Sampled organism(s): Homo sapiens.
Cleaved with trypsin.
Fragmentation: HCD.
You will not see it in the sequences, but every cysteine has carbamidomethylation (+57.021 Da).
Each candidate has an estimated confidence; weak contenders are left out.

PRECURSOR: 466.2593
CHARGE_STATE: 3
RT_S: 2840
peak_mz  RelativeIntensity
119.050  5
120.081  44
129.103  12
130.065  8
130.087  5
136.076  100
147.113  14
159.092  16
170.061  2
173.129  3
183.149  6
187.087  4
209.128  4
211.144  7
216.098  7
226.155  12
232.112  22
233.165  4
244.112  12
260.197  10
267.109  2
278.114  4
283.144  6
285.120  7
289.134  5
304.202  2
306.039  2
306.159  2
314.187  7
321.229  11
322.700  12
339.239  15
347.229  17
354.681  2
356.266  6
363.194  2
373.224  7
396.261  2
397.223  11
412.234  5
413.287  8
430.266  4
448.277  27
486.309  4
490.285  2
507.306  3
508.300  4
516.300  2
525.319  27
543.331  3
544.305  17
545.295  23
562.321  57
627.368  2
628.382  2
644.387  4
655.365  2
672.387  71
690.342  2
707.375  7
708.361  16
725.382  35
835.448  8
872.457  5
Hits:
1) KPLWFYNTSLK (prob. 99%)
Modifications: none
Calculated mass: 1395.7551 Da
Mass error: +0.7 ppm
Explained intensity: 79%
Protein match: Rho-related BTB domain-containing protein 3 (RHOBTB3, O94955)
Neutral mass: 1395.756 Da
Order taken from the database: K1-P2
Matched peaks: 120.081 (imm(F)); 129.103 (y1-H2O); 130.087 (y1-NH3); 136.076 (imm(Y)); 147.113 (y1); 159.092 (imm(W)); 183.149 (int. PL-CO); 209.128 (b2-NH3); 211.144 (int. PL); 216.098 (int. NT); 226.155 (b2); 260.197 (y2); 278.114 (int. YN); 321.229 (b3-H2O); 339.239 (b3); 347.229 (y3); 354.681 (y6-NH3(2+)); 363.194 (y6(2+)); 397.223 (int. PLW); 430.266 (y4-H2O); 448.277 (y4); 507.306 (b4-H2O); 525.319 (b4); 544.305 (y5-H2O); 545.295 (y5-NH3); 562.321 (y5); 655.365 (b5-NH3); 672.387 (b5); 707.375 (y6-H2O); 708.361 (y6-NH3); 725.382 (y6); 835.448 (b6); 872.457 (y7)